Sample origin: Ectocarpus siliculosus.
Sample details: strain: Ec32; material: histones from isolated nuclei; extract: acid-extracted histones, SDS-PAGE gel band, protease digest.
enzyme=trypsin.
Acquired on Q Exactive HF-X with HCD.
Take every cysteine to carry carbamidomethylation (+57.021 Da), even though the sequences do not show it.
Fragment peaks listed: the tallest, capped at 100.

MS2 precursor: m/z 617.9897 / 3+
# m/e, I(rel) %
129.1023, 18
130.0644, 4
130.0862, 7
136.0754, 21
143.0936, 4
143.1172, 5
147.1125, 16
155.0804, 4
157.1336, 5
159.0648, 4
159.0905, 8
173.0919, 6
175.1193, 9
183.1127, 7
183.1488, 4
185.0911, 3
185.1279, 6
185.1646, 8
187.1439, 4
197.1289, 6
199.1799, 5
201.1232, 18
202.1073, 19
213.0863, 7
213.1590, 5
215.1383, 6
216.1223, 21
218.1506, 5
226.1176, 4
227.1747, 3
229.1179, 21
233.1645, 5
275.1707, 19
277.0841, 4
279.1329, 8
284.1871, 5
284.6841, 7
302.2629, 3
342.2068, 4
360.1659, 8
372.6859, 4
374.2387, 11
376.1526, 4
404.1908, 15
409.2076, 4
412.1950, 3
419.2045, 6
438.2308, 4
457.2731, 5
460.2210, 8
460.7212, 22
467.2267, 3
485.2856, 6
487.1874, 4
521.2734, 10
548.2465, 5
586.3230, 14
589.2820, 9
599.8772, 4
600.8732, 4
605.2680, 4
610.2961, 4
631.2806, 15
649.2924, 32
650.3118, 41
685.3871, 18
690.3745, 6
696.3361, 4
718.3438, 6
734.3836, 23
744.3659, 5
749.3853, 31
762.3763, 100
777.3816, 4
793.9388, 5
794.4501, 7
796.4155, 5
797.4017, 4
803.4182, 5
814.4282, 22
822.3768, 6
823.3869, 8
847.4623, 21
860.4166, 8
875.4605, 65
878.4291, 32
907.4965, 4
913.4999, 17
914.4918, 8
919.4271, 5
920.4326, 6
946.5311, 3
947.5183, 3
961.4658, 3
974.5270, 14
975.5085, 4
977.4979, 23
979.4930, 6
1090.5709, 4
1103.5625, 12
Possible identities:
1. RFDETLIVEVEM[Oxidation]VGAK (confident)
Molecular formula: C81H134N20O27S
Theoretical neutral mass: 1850.9448 Da
Error: +1.3 ppm
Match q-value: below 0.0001
Protein match: peptidylprolyl isomerase (Esi_0058_0100, D7G4V1)
Location: 288-303
Protein's organism: Ectocarpus siliculosus
Assignments:
129.1023 → y1-H2O
130.0862 → y1-NH3
147.1125 → y1
185.1646 → internal-IV-CO
187.1439 → internal-TL-CO
197.1289 → internal-TL-H2O
199.1799 → internal-LI-CO
201.1232 → y2-NH3
213.1590 → internal-IV
215.1383 → internal-TL
218.1506 → y2
227.1747 → internal-LI
229.1179 → internal-VE
275.1707 → y3
277.0841 → internal-EM[Oxidation]
372.6859 → b6-H2O++
374.2387 → y4
376.1526 → internal-VEM[Oxidation]
419.2045 → b3
438.2308 → b7++
457.2731 → y5-CH4SO
521.2734 → y5
548.2465 → b4
631.2806 → b5-H2O
649.2924 → b5
650.3118 → y6
685.3871 → y7-CH4SO
734.3836 → a6
744.3659 → b6-H2O
749.3853 → y7
762.3763 → b6
814.4282 → y8-CH4SO
847.4623 → a7
860.4166 → y8-H2O
875.4605 → b7
878.4291 → y8
913.4999 → y9-CH4SO
946.5311 → a8
974.5270 → b8
977.4979 → y9
1090.5709 → y10
1103.5625 → b9